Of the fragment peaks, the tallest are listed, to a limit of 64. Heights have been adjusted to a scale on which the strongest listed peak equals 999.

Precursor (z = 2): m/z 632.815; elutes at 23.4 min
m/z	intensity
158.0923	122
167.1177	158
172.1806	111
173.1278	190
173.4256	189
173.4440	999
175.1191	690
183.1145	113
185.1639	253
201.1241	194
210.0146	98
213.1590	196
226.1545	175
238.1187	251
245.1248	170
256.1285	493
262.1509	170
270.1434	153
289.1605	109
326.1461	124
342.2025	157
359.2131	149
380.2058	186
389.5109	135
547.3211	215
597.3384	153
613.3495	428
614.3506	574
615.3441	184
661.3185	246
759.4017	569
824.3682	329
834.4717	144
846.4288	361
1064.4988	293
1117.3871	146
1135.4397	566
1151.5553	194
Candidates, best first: {"ISSMSPDVSVSR": "firm"}
Modifications: none
Theoretical neutral mass: 1263.6129 Da
Cleavages seen: 7 of 11
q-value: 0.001
Protein: Lon protease (lon, Q180E4)
Location: 287-298
Precursor neutral mass: 1263.615 Da
Marked peaks: 175.1191 -> y1, 759.4017 -> y7, 846.4288 -> y8, 1064.4988 -> y10, 547.3211 -> y5, 1151.5553 -> y11, 201.1241 -> b2, 173.1278 -> a2, 380.2058 -> y7++, 262.1509 -> y2, 245.1248 -> y2-NH3, 270.1434 -> b3-H2O, 158.0923 -> y1-NH3, 183.1145 -> b2-H2O

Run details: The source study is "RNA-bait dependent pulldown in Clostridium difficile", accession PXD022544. Sample source (organism): Clostridioides difficile 630. Sample details: strain: 630; material: cell lysate; extract: RNA-bait pull-down eluate (streptavidin beads). Digestion of the proteins employed trypsin. Precursors were fragmented using HCD; instrument: Orbitrap Fusion.